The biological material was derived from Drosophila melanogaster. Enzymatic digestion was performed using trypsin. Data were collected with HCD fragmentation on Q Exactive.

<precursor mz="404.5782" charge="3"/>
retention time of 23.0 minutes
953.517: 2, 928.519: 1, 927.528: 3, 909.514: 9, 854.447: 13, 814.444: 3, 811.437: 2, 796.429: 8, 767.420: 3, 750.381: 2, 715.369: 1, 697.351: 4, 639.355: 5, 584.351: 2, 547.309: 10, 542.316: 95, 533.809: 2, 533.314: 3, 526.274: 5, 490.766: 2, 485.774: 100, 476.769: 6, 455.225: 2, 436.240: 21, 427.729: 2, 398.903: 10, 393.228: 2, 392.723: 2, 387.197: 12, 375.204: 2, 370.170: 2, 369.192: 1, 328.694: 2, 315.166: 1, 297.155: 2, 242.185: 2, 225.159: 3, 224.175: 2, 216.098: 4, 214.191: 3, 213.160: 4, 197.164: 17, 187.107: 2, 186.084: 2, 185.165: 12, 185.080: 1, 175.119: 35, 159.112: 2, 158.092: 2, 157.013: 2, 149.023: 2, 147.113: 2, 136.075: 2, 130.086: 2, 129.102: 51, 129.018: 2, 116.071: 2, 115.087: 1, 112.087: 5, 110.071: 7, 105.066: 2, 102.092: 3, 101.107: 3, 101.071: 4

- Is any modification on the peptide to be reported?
  No, none to report.

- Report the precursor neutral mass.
  1210.713 Da, where the mass equals 3 times (m/z − 1.00728).

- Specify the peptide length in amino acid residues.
  Length: 10 residues.

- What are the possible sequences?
  1) KIVSQIRPDR	0.99

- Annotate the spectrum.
  y8^2 485.774; y9^2 542.316; y1 175.119; y7^2 436.240; y7-NH3 854.447; y3 387.197; internal IV-CO 185.165; parent-NH3^3 398.903; y8-H2O^2 476.769; y5-NH3 639.355; y4-NH3 526.274; imm. R-NH3 112.087; internal IV 213.160; imm. Q 101.071; internal SQ 216.098; b2-NH3 225.159; a1 101.107; y6-NH3 767.420; y9-H2O^2 533.314; a2 214.191; internal VS-CO 159.112; b2-H2O 224.175; y8-NH3 953.517; y7-NH3^2 427.729; internal VSQ-H2O 297.155; b2 242.185; y6^2 M+1 393.228; y6^2 392.723; y3-NH3 370.170; internal VS 187.107; y5^2 328.694; y1-NH3 158.092; internal VSQ 315.166

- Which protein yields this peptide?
  ATP-dependent RNA helicase p62 (Rm62, P19109), residues 451 to 460; it is shared, with other genes numbering 1.

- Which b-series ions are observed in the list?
  b2.